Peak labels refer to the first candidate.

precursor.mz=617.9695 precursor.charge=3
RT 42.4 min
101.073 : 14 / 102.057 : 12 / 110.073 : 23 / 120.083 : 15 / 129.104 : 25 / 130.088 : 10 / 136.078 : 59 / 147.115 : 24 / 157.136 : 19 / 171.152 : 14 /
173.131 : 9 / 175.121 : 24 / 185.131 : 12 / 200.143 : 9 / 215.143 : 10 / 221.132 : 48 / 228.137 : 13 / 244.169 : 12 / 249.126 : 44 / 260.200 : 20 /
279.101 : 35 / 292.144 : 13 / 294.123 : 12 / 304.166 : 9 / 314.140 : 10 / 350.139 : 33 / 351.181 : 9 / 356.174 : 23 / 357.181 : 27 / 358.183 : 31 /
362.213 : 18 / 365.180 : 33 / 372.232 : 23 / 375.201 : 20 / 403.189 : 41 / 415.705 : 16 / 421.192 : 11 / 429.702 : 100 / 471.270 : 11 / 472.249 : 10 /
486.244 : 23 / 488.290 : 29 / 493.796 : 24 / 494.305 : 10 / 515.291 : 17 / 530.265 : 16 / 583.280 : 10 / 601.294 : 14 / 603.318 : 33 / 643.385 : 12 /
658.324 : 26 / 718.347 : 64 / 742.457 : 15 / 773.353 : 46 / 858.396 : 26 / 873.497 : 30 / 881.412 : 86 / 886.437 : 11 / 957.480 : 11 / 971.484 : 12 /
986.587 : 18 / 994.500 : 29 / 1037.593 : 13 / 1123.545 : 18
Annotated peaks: y1 = 175.121, y2 = 304.166, y3 = 375.201, y4 = 488.290, y5 = 603.318, y6 = 718.347, y7 = 881.412, y8 = 994.500, y9 = 1123.545, b4 = 403.189, b6 = 601.294, b7^2 = 365.180, b8 = 858.396, b8^2 = 429.702, b9 = 971.484, b9^2 = 486.244, b3-H2O = 314.140, b6-H2O = 583.280, b6-H2O^2 = 292.144, b7-H2O^2 = 356.174, b8-NH3^2 = 421.192, internal-LA-CO = 157.136, internal-LA = 185.131, internal-YD = 279.101, internal-TQEL = 472.249, imm(Q) = 101.073, imm(E) = 102.057, imm(H) = 110.073, imm(Y) = 136.078
Match: HGHAPTQELYDDLAER
Estimated confidence: 99%
Next best: -
Monoisotopic mass: 1850.8547 Da; Intensity explained: 54%; Bonds covered: 11 of 15; Protein: Coproporphyrin III ferrochelatase (hemH, A0A2X0R689); Location: 29-44

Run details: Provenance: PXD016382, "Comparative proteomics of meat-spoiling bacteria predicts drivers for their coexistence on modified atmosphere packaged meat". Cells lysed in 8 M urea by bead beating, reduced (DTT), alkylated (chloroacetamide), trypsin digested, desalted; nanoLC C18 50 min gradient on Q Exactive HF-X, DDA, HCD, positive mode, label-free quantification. Sample details: material: bacterial cells; medium: meat simulation medium; time: exponential growth phase. Proteins were cut into peptides with trypsin. Note that the data were acquired on Q Exactive HF-X with HCD fragmentation.